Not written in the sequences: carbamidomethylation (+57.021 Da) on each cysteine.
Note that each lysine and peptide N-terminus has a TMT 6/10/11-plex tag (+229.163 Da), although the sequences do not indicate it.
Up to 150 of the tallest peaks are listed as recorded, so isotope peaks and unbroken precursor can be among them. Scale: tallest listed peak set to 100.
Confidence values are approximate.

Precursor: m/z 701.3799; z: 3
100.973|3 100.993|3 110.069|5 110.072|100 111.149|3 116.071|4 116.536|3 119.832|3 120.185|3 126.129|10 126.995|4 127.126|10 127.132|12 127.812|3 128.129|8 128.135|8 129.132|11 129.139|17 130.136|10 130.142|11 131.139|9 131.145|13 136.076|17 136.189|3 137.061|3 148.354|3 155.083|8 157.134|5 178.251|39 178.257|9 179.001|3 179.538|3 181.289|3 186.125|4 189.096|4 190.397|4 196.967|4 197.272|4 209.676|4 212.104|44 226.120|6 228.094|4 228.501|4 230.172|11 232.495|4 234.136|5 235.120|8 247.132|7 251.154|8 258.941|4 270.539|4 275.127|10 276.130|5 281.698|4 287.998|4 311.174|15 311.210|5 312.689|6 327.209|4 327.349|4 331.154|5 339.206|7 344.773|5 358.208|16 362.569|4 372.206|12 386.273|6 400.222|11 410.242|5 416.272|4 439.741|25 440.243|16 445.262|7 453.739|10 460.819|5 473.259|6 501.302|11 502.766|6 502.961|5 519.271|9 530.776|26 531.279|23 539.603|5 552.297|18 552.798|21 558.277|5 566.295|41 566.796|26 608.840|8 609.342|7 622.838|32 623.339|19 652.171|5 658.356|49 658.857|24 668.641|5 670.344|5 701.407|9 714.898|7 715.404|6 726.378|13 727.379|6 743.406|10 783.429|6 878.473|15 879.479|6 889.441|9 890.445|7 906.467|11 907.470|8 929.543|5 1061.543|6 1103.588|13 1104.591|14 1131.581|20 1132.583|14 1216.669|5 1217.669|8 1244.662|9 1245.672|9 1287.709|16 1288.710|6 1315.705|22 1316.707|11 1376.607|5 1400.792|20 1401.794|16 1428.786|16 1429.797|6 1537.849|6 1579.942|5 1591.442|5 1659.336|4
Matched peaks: y4 = 400.222 | b1 +R = 386.273 | b2 +D = 501.302 | b2 2+ = 251.154 | b4 +QN = 743.406 | b4 2+ = 372.206 | b5 +Y = 906.467 | b5 2+ = 453.739 | b7 2+ +PG = 530.776 | b8 +A = 1131.581 | b8 2+ = 566.295 | b9 +I = 1244.662 | b9 2+ = 622.838 | b10 +A = 1315.705 | b10 2+ = 658.356 | b11 +I = 1428.786 | b11 2+ = 714.898 | b12 2+ +H = 783.429 | b4-NH3 = 726.378 | b5-NH3 = 889.441 | a5 = 878.473 | a8 = 1103.588 | a9 = 1216.669 | a10 = 1287.709 | a11 = 1400.792 | int PG = 155.083 | int PN = 212.104 | int PGA = 226.120 | int HP = 235.120 | int HH-CO = 247.132 | int HH = 275.127 | int PNV = 311.174 | int PGAI = 339.206 | int PGAIA = 410.242 | immonium H = 110.072 | immonium Y = 136.076 | cleaved tag = 230.172 | reporter = 126.129 | reporter = 127.126 | reporter = 127.132 | reporter = 128.129 | reporter = 128.135 | reporter = 129.132 | reporter = 129.139 | reporter = 130.136 | reporter = 130.142 | reporter = 131.139 | reporter = 131.145 | int HH M+1 = 276.130 | b7 2+ M+1 = 531.279 | b8 2+ M+1 = 566.796 | b9 2+ M+1 = 623.339 | b10 2+ M+1 = 658.857 | b11 2+ M+1 = 715.404 | b4-NH3 M+1 = 727.379 | a5 M+1 = 879.479 | b5-NH3 M+1 = 890.445 | b5 M+1 = 907.470 | a8 M+1 = 1104.591 | b8 M+1 = 1132.583 | a9 M+1 = 1217.669 | b9 M+1 = 1245.672 | a10 M+1 = 1288.710 | b10 M+1 = 1316.707 | a11 M+1 = 1401.794 | b11 M+1 = 1429.797
Best match: RDQNYPGAIAIHHPNVA (confidence 99%)
Chemical formula: C90[13C]4H145N28[15N]O26
Share of listed intensity explained: 70%
Bonds covered: 11 of 16
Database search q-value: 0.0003
Source protein: Protease 1 (P15636)
Precursor neutral mass: 2101.118 Da
Termini: one end was not made by the enzyme

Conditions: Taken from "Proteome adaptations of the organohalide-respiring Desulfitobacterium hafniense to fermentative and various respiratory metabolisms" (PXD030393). This sample is of Desulfitobacterium hafniense DCB-2 origin. Conditions of this sample: strain: DCB-2; material: cells; extract: OFF-Gel peptide fraction; fraction: 10. The proteins were cleaved with trypsin. The peptide ions were fragmented by HCD; the mass spectrometer was Orbitrap Fusion Lumos.